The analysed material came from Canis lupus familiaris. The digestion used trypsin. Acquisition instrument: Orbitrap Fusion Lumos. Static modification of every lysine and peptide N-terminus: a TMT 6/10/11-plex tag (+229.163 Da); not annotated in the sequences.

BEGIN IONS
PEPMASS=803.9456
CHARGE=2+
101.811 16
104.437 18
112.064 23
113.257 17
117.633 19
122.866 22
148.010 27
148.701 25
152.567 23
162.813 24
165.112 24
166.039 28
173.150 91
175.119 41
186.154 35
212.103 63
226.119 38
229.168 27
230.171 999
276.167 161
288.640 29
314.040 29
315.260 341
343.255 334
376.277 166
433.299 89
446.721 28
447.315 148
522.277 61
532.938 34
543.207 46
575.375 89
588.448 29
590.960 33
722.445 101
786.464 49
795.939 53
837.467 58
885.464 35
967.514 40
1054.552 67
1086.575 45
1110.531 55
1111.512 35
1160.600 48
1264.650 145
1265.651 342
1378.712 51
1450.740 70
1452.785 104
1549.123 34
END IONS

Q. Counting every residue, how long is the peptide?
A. Residue count: 10.

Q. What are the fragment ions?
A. 376.28: y1, 447.32: y2, 575.38: y3, 722.45: y4, 837.47: y5, 1264.65: y9, 343.26: b1, 885.46: b6, 1160.60: b8, 315.26: a1, 543.21: int(PNSED), 230.17: whole tag

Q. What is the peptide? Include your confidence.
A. LPNSEDFQAK
Confidence: 0.99

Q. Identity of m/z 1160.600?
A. m/z 1160.600 is labelled b8, which refers to the first 8 residues (LPNSEDFQ), charge 1+.

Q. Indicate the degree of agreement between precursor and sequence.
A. Computed m/z 803.9457, giving -0.1 ppm error.

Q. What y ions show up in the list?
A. y1, y2, y3, y4, y5 and y9.

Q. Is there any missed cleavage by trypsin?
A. No.